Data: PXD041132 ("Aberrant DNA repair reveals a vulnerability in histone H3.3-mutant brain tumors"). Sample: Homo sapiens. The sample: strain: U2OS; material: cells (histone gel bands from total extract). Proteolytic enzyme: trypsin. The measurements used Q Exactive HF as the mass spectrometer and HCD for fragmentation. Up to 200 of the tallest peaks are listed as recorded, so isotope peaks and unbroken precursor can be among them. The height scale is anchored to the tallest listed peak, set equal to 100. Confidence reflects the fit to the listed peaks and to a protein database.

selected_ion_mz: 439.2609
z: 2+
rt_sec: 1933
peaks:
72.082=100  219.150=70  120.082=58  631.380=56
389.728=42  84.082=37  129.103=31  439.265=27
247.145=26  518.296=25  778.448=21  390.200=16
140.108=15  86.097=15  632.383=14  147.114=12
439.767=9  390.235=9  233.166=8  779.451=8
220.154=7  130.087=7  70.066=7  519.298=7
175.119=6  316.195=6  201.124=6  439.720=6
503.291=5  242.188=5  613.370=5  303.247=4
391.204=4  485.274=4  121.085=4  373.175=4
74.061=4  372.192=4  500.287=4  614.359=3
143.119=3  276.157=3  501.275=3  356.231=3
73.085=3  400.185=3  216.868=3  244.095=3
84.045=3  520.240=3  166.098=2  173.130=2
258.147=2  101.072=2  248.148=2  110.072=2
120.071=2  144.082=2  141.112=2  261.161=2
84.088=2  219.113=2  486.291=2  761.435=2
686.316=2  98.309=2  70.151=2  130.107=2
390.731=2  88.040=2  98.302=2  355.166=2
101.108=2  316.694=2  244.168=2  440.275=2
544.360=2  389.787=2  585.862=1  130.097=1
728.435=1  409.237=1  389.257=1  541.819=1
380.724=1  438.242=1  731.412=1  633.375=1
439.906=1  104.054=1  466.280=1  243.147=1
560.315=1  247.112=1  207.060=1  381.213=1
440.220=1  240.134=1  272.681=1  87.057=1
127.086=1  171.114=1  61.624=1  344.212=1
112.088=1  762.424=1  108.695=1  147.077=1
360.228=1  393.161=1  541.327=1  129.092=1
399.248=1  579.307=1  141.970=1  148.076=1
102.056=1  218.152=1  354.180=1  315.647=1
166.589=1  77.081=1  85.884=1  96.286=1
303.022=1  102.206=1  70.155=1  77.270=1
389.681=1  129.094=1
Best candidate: VFLKNEK, probability 0.99
Mods: none; Chemical formula: C41H68N10O11; Precursor mass error: +0.4 ppm; Matched intensity: 80%; Bonds covered: 6 of 6; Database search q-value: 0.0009; Protein match: Inorganic pyrophosphatase (PPA1, Q15181); Residues: 19-25; Species: Homo sapiens; Stretches of unproven order: none
Marked peaks: 147.114 y1, 276.157 y2, 390.200 y3, 518.296 y4, 631.380 y5, 316.195 y5++, 778.448 y6, 389.728 y6++, 247.145 b2, 360.228 b3, 731.412 b6, 129.103 y1-H2O, 130.087 y1-NH3, 258.147 y2-H2O, 372.192 y3-H2O, 373.175 y3-NH3, 500.287 y4-H2O, 613.370 y5-H2O, 614.359 y5-NH3, 380.724 y6-H2O++, 381.213 y6-NH3++, 219.150 a2, 439.265 precursor++, 233.166 internal FL-CO, 242.188 internal LK, 243.147 internal KN, 244.095 internal NE, 261.161 internal FL, 356.231 internal LKN, 389.257 internal FLK, 485.274 internal LKNE, 72.082 imm. V, 84.045 imm. E-H2O, 84.082 imm. K-NH3, 86.097 imm. L/I, 87.057 imm. N, 101.108 imm. K, 102.056 imm. E, 120.082 imm. F, 73.085 imm. V 13C, 121.085 imm. F 13C, 130.107 y1-H2O 13C, 220.154 a2 13C, 248.148 b2 13C, 316.694 y5++ 13C, 391.204 y3 13C, 439.767 precursor++ 13C, 519.298 y4 13C, 632.383 y5 13C, 779.451 y6 13C